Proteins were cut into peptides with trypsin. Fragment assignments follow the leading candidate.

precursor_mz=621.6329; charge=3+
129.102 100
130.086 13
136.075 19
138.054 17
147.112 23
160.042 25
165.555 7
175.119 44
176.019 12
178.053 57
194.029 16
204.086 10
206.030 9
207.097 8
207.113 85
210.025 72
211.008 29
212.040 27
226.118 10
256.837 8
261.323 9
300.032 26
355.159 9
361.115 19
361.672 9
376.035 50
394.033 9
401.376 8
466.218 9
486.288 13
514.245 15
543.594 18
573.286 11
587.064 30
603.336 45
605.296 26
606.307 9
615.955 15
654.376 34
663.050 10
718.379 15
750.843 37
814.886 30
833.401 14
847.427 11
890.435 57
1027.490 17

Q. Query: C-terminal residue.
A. Arginine (R).

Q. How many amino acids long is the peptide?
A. 16 amino acid residues.

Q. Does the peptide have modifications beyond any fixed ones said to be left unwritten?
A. Yes. Modification list: carbamidomethylation on C4.

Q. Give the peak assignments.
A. y1 175.119; y5 605.296; y6 718.379; y7 833.401; y8 890.435; y9 1027.490; y9^2 514.245; y11^2 606.307; y13^2 750.843; y14^2 814.886; y14^3 543.594; a2 207.113; prec-NH3^3 615.955; int. C[+57.0215]EA 361.115

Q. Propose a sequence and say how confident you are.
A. SFKC[+57.0215]EALHGDISQSQR (confidence 0.99)